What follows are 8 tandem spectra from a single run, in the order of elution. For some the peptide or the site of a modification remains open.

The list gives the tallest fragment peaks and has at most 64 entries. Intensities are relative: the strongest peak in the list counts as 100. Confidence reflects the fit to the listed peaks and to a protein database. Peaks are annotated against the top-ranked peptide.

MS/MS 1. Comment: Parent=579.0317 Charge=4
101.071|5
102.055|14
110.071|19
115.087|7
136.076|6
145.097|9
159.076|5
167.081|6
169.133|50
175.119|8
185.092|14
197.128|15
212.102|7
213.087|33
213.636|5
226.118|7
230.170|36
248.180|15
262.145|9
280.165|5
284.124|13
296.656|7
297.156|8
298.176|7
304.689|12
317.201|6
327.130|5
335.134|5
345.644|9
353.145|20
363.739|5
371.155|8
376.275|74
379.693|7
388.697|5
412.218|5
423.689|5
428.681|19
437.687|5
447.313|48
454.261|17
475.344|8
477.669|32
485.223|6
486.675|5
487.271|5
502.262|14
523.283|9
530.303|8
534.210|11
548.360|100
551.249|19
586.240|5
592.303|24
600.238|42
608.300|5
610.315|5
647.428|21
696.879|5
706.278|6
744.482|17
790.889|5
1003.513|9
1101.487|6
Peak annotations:
y3: 548.360
y1: 376.275
int PV-CO: 169.133
y2: 447.313
b8++: 600.238
cleaved tag: 230.170
int PD: 213.087
b6-H2O++: 477.669
y4: 647.428
b8-H3PO4++: 551.249
Imm-H: 110.071
y5: 744.482
b2: 454.261
int PV: 197.128
int PS: 185.092
int PDA: 284.124
b7-H2O++: 534.210
b3-H3PO4: 523.283
b4-H3PO4++: 345.644
b3-H3PO4++: 262.145
int PDAS: 371.155
int PSL: 298.176
int NP: 212.102
int PS-H2O: 167.081
b10++: 706.278
b8-H3PO4: 1101.487
b1: 317.201
b6++: 486.675
int PSLN: 412.218
int PSL-H2O: 280.165
int AS: 159.076
int NPD: 327.130
b6-H3PO4++: 437.687
y5-H2O++: 363.739
Proposed sequence: (+229.16)-SHS(+79.97)S(+79.97)PSLNPDASPVTAK(+229.16)
Probability: 75%
Other contenders: (+229.16)-SHS(+79.97)SPS(+79.97)LNPDASPVTAK(+229.16) (confidence 15%); (+229.16)-SHSS(+79.97)PS(+79.97)LNPDASPVTAK(+229.16) (confidence 5%)

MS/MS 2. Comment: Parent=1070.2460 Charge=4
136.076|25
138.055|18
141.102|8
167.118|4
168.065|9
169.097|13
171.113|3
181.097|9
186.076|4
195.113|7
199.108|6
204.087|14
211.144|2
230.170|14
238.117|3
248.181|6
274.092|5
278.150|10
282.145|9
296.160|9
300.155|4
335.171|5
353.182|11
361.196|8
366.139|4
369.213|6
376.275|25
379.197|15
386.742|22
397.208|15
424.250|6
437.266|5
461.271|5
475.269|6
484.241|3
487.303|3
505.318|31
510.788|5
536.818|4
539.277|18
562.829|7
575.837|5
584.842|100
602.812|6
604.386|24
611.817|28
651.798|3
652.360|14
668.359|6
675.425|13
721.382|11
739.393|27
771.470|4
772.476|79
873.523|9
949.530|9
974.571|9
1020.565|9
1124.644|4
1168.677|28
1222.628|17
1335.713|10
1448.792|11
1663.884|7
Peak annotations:
y9++: 584.842
y5: 772.476
y2: 505.318
y9: 1168.677
b10++: 611.817
b5: 739.393
y1: 376.275
Imm-Y: 136.076
y3: 604.386
y5++: 386.742
b3: 539.277
b10: 1222.628
int PPTT: 397.208
b4: 652.360
cleaved tag: 230.170
y4: 675.425
int PA: 169.097
b5-H2O: 721.382
b12: 1448.792
b11: 1335.713
int PPT-H2O: 278.150
y7: 974.571
int PPT: 296.160
b8: 1020.565
int PT-H2O: 181.097
int PTT-H2O: 282.145
b7: 949.530
y6: 873.523
b5-H2O++: 361.196
int PA-CO: 141.102
int PP: 195.113
b14: 1663.884
b2: 424.250
b11++: 668.359
int PT: 199.108
b7++: 475.269
int SPLA: 369.213
b10-H2O++: 602.812
y6++: 437.266
b8++: 510.788
y9-H2O++: 575.837
int PTT: 300.155
int PP-CO: 167.118
int AV: 171.113
int PLASD: 484.241
y2-H2O: 487.303
int PL: 211.144
Proposed sequence: (+229.16)-GHDLSPLASDILTNTS(+79.97)GS(+79.97)M(+15.99)DEGDDYLPPTTPAVEK(+229.16)
Probability: 30%
Other contenders: (+229.16)-GHDLSPLASDILTNT(+79.97)S(+79.97)GSM(+15.99)DEGDDYLPPTTPAVEK(+229.16) (confidence 20%); (+229.16)-GHDLSPLASDILTNT(+79.97)SGS(+79.97)M(+15.99)DEGDDYLPPTTPAVEK(+229.16) (confidence 15%); (+229.16)-GHDLSPLASDILTNTS(+79.97)GSM(+15.99)DEGDDY(+79.97)LPPTTPAVEK(+229.16) (confidence 10%)

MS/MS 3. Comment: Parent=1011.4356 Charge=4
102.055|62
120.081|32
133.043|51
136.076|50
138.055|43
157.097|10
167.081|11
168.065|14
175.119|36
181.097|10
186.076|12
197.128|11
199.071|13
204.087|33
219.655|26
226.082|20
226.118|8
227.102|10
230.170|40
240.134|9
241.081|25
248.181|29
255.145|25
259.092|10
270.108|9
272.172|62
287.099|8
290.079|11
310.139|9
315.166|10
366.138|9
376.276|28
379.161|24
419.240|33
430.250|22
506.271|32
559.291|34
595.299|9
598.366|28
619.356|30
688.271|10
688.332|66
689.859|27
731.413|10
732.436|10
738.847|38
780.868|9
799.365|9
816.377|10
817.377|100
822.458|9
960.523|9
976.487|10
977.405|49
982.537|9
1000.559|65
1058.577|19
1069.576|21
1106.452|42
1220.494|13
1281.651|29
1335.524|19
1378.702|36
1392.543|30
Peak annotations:
b5: 817.377
b4: 688.332
y9: 1000.559
y2: 272.172
Imm-E: 102.055
Imm-C(cam): 133.043
Imm-Y: 136.076
b6: 977.405
b7: 1106.452
cleaved tag: 230.170
y13++: 738.847
y13-H3PO4: 1378.702
y1: 175.119
b3: 559.291
y3: 419.240
y4: 506.271
Imm-F: 120.081
y5: 619.356
b10: 1392.543
y12-H3PO4: 1281.651
y13-H3PO4++: 689.859
y2-NH3: 255.145
int EE-H2O: 241.081
b2: 430.250
y10-H3PO4: 1069.576
b9: 1335.524
b8: 1220.494
int EC(+57.02): 290.079
int GV: 157.097
y6: 732.436
int EE: 259.092
int PPD: 310.139
y9-H2O: 982.537
b5-H2O: 799.365
int NDG: 287.099
Proposed sequence: (+229.16)-AEEEEC(+57.02)ENDGVGGS(+79.97)LLC(+57.02)SYGTPPDS(+79.97)PGNLLSFPR
Probability: 30%
Other contenders: (+229.16)-AEEEEC(+57.02)ENDGVGGSLLC(+57.02)S(+79.97)YGTPPDS(+79.97)PGNLLSFPR (confidence 30%); (+229.16)-AEEEEC(+57.02)ENDGVGGSLLC(+57.02)SY(+79.97)GTPPDS(+79.97)PGNLLSFPR (confidence 20%); (+229.16)-AEEEEC(+57.02)ENDGVGGSLLC(+57.02)SYGT(+79.97)PPDS(+79.97)PGNLLSFPR (confidence 15%)

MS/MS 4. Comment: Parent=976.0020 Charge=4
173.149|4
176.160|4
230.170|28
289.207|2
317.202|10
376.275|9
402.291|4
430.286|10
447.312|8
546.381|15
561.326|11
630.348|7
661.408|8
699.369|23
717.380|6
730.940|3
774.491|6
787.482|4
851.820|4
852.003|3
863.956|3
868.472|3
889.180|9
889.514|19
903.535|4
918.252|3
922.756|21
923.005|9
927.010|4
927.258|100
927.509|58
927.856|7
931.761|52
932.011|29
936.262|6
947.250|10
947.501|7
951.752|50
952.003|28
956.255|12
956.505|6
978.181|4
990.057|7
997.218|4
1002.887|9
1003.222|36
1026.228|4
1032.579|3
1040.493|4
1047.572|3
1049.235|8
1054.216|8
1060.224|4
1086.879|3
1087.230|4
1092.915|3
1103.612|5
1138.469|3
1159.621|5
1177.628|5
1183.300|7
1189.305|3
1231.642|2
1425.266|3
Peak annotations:
cleaved tag: 230.170
y17+++ isotope: 889.514
y3: 546.381
b3: 561.326
b2: 430.286
b1: 317.202
y20+++: 1002.887
y17+++: 889.180
y1: 376.275
y2: 447.312
y4: 661.408
y13++: 990.057
b4-H3PO4: 630.348
y5: 774.491
y8: 1103.612
y10++: 787.482
y6: 903.535
a2: 402.291
y9++: 730.940
y7: 1032.579
y14++: 1047.572
b8-H3PO4: 1138.469
y11++: 852.003
a1: 289.207
Proposed sequence: (+229.16)-SLMS(+79.97)S(+79.97)PEDLTK(+229.16)DFEELK(+229.16)AEEIDVAK(+229.16)
Probability: 45%
Other contenders: (+229.16)-SLMSS(+79.97)PEDLT(+79.97)K(+229.16)DFEELK(+229.16)AEEIDVAK(+229.16) (confidence 35%); (+229.16)-SLMS(+79.97)SPEDLT(+79.97)K(+229.16)DFEELK(+229.16)AEEIDVAK(+229.16) (confidence 20%)

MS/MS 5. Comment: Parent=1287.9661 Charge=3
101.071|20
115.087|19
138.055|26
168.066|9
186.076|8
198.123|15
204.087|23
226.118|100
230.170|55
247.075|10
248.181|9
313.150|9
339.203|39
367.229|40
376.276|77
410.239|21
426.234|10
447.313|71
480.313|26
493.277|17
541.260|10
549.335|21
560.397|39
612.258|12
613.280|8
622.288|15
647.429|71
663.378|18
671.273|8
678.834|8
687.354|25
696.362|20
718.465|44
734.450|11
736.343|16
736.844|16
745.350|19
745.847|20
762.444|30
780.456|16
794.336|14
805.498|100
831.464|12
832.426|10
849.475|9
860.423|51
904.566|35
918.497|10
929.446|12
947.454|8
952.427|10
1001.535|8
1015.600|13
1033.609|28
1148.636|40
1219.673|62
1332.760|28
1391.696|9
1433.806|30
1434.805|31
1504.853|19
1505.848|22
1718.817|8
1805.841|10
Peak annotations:
y6: 805.498
int PQ: 226.118
y1: 376.276
y2: 447.313
y4: 647.429
y10: 1219.673
cleaved tag: 230.170
b5: 860.423
y5: 718.465
y9: 1148.636
b1: 367.229
int PQL: 339.203
y3: 560.397
y7: 904.566
y12 isotope: 1434.805
b5-H3PO4: 762.444
y12: 1433.806
y8: 1033.609
y11: 1332.760
b2: 480.313
y13 isotope: 1505.848
b3-H3PO4: 549.335
int PQLA: 410.239
b12-H3PO4++ isotope: 745.847
Imm-Q: 101.071
y13: 1504.853
b12-H3PO4++: 745.350
b4-H3PO4: 663.378
int PQ-CO: 198.123
b12++: 794.336
y8-H2O: 1015.600
b6-H2O: 929.446
int SPQL: 426.234
int DM: 247.075
a5: 832.426
b6-H3PO4: 849.475
int SPQ: 313.150
b10-H2O++: 671.273
b6: 947.454
Proposed sequence: (+229.16)-HLS(+79.97)NVSSTGS(+79.97)IDMVDSPQLATLADEVSASLAK(+229.16)
Probability: 35%
Other contenders: (+229.16)-HLS(+79.97)NVSS(+79.97)TGSIDMVDSPQLATLADEVSASLAK(+229.16) (confidence 30%); (+229.16)-HLS(+79.97)NVSST(+79.97)GSIDMVDSPQLATLADEVSASLAK(+229.16) (confidence 25%)

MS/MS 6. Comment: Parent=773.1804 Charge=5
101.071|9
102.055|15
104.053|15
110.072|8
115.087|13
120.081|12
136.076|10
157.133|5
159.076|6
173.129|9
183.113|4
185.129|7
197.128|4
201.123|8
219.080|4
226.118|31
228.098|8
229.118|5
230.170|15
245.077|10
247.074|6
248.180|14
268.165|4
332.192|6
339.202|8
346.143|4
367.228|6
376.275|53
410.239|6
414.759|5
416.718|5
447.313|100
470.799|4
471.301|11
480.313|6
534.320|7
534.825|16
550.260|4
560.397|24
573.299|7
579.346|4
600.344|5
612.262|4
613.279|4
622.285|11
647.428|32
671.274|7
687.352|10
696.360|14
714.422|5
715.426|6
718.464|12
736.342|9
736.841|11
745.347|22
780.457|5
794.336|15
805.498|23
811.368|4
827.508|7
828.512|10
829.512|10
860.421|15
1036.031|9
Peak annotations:
y2: 447.313
y1: 376.275
y4: 647.428
int PQ: 226.118
y3: 560.397
y6: 805.498
b12-H3PO4++: 745.347
b12++: 794.336
cleaved tag: 230.170
Imm-E: 102.055
Imm-M: 104.053
b5: 860.421
y5: 718.464
int DE: 245.077
int SI-CO: 173.129
Imm-Q: 101.071
int SI: 201.123
int PQL: 339.202
Imm-H: 110.072
b10-H2O++: 671.274
int LA: 185.129
int DM: 247.074
int PQLA: 410.239
int TG: 159.076
b1: 367.228
b4-H3PO4++: 332.192
b2: 480.313
int LA-CO: 157.133
int ID: 229.118
int SI-H2O: 183.113
int DMV: 346.143
int DM-CO: 219.080
Proposed sequence: (+229.16)-HLS(+79.97)NVSS(+79.97)TGSIDMVDSPQLATLADEVSASLAK(+229.16)
Probability: 20%
Other contenders: (+229.16)-HLS(+79.97)NVSSTGS(+79.97)IDMVDSPQLATLADEVSASLAK(+229.16) (confidence 20%); (+229.16)-HLS(+79.97)NVS(+79.97)STGSIDMVDSPQLATLADEVSASLAK(+229.16) (confidence 15%); (+229.16)-HLS(+79.97)NVSST(+79.97)GSIDMVDSPQLATLADEVSASLAK(+229.16) (confidence 10%)

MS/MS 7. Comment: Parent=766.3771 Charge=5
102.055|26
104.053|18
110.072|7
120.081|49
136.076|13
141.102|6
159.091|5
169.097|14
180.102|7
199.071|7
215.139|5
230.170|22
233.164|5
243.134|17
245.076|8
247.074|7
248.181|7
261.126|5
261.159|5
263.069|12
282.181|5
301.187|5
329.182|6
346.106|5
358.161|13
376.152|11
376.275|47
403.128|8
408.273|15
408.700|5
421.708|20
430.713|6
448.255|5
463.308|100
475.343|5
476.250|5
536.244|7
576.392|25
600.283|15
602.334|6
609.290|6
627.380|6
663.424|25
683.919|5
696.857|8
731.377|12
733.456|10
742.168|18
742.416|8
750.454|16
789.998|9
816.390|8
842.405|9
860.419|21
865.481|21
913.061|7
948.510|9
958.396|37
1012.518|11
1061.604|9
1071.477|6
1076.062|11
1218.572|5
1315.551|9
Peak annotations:
y2: 463.308
Imm-F: 120.081
y1: 376.275
b6: 958.396
Imm-E: 102.055
y4: 663.424
y3: 576.392
cleaved tag: 230.170
b6-H3PO4: 860.419
y6: 865.481
Imm-M: 104.053
int EL: 243.134
y5: 750.454
int PA: 169.097
int LED: 358.161
int M(+15.99)D: 263.069
b5-H3PO4: 731.377
y7: 1012.518
int IM(+15.99)D: 376.152
b9: 1315.551
y8-CH4SO: 1061.604
int ED: 245.076
int DM: 247.074
int ASGI: 329.182
b4-H3PO4: 602.334
int PA-CO: 141.102
b7: 1071.477
int IF-CO: 233.164
int IF: 261.159
int EL-CO: 215.139
int IM(+15.99): 261.126
int PAI: 282.181
Proposed sequence: (+229.16)-TTTS(+79.97)EELEDMLESGNPAIFASGIIM(+15.99)DSSISK(+229.16)
Probability: 30%
Other contenders: (+229.16)-TTT(+79.97)SEELEDMLESGNPAIFASGIIM(+15.99)DSSISK(+229.16) (confidence 25%); (+229.16)-TT(+79.97)TSEELEDMLESGNPAIFASGIIM(+15.99)DSSISK(+229.16) (confidence 25%); (+229.16)-T(+79.97)TTSEELEDMLESGNPAIFASGIIM(+15.99)DSSISK(+229.16) (confidence 10%)

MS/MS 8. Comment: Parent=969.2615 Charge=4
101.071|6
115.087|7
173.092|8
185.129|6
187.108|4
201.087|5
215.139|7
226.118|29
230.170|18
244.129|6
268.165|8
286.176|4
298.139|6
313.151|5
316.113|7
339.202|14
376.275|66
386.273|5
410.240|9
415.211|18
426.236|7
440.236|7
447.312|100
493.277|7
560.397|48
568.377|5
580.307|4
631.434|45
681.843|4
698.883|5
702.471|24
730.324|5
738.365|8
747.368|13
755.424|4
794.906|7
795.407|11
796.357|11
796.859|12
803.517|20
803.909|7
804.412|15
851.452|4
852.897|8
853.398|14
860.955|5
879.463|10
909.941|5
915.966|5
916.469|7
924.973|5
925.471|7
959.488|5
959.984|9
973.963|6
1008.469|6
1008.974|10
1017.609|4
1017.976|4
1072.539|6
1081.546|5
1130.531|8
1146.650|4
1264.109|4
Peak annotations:
y2: 447.312
y1: 376.275
y3: 560.397
y4: 631.434
int PQ: 226.118
y5: 702.471
y6: 803.517
cleaved tag: 230.170
int PQL: 339.202
b13++ isotope: 853.398
b12-H3PO4++: 747.368
b12++ isotope: 796.859
b12++: 796.357
b5: 879.463
b16-NH3++: 1008.974
int PQLA: 410.240
int LAT-H2O: 268.165
b13++: 852.897
int AT: 173.092
b5++: 440.236
int SPQL: 426.236
int TL: 215.139
int AED: 316.113
b15-H3PO4++ isotope: 925.471
b13-H3PO4++: 803.909
Imm-Q: 101.071
b15++: 973.963
int TAA: 244.129
b16-H2O++: 1008.469
int LA: 185.129
int SPQ: 313.151
b3-H3PO4: 568.377
b1: 386.273
int AE: 201.087
b15-H3PO4++: 924.973
b11-H2O++: 730.324
int LAT: 286.176
y8: 1017.609
int VS: 187.108
y9: 1146.650
b21-NH3++: 1264.109
Proposed sequence: (+229.16)-RLS(+79.97)NVSSSGS(+79.97)INLLESPQLATLAEDVTAALAK(+229.16)
Probability: 25%
Other contenders: (+229.16)-RLS(+79.97)NVSS(+79.97)SGSINLLESPQLATLAEDVTAALAK(+229.16) (confidence 20%); (+229.16)-RLS(+79.97)NVSSS(+79.97)GSINLLESPQLATLAEDVTAALAK(+229.16) (confidence 20%); (+229.16)-RLS(+79.97)NVS(+79.97)SSGSINLLESPQLATLAEDVTAALAK(+229.16) (confidence 15%)

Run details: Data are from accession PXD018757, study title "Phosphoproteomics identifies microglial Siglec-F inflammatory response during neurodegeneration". The sample comes from Mus musculus. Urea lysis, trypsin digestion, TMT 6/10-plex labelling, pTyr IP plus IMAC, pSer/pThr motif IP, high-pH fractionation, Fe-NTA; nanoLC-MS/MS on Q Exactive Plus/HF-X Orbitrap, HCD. Recorded for this sample: method: TMT labelled, phosphopeptide enrichment, LC-MS/MS. The peptides result from digestion with trypsin. MS/MS fragmentation: HCD.